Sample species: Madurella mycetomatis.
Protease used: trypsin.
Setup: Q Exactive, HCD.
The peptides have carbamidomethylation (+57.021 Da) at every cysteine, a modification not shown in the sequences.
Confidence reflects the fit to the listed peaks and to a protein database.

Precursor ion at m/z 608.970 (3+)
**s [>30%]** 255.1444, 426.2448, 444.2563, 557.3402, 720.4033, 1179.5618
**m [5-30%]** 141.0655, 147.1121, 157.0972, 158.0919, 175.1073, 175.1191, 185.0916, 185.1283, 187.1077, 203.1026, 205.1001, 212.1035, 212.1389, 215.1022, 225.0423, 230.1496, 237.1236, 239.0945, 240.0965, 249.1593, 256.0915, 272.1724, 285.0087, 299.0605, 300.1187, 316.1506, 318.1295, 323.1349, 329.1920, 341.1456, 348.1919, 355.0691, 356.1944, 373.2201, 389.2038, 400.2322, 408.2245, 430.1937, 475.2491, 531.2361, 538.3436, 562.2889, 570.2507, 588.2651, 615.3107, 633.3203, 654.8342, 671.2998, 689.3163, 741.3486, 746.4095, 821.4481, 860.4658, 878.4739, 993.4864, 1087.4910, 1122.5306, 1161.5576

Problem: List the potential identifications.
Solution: TTDVTKGEDGTYIATPR
Est. probability: 99%
Alternative assignments: nothing close

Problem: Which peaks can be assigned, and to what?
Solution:
158.09  y1-17
175.11  a2
175.12  y1
185.09  b2-18
185.13  int. IA
187.11  int. DV-28
203.10  b2
212.14  int. TK-18
215.10  int. DV
230.15  int. TK
255.14  y2-17
272.17  y2
300.12  b3-18
316.15  int. TDV
318.13  b3
348.19  int. YIA
356.19  y3-17
373.22  y3
426.24  y4-18
430.19  int. KGED
444.26  y4
557.34  y5
720.40  y6
821.45  y7
860.47  y8-18
878.47  y8
1087.49  b11-18
1161.56  y11-18
1179.56  y11

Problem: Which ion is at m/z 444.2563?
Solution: The ion at m/z 444.2563 is y4, corresponding to the last 4 residues (ATPR), charge 1+.

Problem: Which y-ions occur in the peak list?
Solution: y1, y2, y3, y4, y5, y6, y7, y8 and y11.

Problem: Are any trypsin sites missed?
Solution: It contains 1, located after K6.

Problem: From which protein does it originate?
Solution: inositol-3-phosphate synthase (MMYC01_209358, A0A175VRJ6), residues 57 to 73.